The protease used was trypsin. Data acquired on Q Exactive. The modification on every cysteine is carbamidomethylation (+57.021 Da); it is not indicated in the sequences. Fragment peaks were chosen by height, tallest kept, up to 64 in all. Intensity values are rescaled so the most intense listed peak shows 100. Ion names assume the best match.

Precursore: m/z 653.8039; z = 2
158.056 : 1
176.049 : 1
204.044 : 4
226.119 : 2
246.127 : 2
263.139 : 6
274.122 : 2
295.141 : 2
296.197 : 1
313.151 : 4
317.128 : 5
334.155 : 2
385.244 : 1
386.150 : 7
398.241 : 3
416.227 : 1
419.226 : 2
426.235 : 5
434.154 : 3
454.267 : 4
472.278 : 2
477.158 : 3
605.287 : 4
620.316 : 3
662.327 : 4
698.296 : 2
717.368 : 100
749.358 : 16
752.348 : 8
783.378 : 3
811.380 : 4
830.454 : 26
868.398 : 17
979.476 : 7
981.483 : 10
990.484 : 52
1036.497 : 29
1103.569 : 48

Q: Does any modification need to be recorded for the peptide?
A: Affirmative: carbamylation on the N-terminus.

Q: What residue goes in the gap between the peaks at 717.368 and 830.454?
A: The spacing of 113.086 matches leucine or isoleucine (L/I), whose residue mass is 113.084.

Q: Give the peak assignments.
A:
- 416.23: y4
- 620.32: y6 +GF
- 717.37: y7 +P
- 830.45: y8 +L
- 990.48: y9 +C
- 1103.57: y10 +L
- 204.04: b1 +[+43.0058]-C
- 317.13: b2 +L
- 477.16: b3 +C
- 176.05: a1
- 246.13: int(LC-28)
- 274.12: int(LC)

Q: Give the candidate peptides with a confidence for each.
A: [+43.0058]-CLCLPGFSGPR 90%